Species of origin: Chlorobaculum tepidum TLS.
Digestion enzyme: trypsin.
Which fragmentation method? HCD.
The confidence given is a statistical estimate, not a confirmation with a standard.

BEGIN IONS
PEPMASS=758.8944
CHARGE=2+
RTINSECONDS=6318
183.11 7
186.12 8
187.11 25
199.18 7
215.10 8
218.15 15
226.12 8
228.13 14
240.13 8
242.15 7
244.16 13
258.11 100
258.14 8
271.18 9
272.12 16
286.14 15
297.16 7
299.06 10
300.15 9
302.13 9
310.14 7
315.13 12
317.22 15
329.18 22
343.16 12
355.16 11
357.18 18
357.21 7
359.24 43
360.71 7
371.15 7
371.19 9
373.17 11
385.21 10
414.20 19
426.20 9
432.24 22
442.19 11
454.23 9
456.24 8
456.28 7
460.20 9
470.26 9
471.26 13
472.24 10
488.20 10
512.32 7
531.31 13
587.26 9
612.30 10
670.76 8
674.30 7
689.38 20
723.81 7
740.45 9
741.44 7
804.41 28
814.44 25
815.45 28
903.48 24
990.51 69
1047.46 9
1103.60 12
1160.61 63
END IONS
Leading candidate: AADVGISVDSAVDVAK
Certainty: firm
Alternatives: -
Molecular formula: C64H109N17O25
Monoisotopic mass: 1515.7781 Da
Mass error: -2.5 ppm
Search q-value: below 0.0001
Protein's organism: Chlorobaculum tepidum
Precursor neutral mass: 1515.774 Da
What each peak is:
218.15,y2
317.22,y3
432.24,y4
531.31,y5
689.38,y7
804.41,y8
903.48,y9
990.51,y10
1103.60,y11
1160.61,y12
258.11,b3
357.18,b4
414.20,b5
329.18,a4
187.11,int. SV
215.10,int. DV
240.13,int. GIS-H2O
258.14,int. GIS
272.12,int. DVG
286.14,int. ADV
302.13,int. SVD
343.16,int. ADVG
357.21,int. VGIS
373.17,int. VDSA
385.21,int. DVGI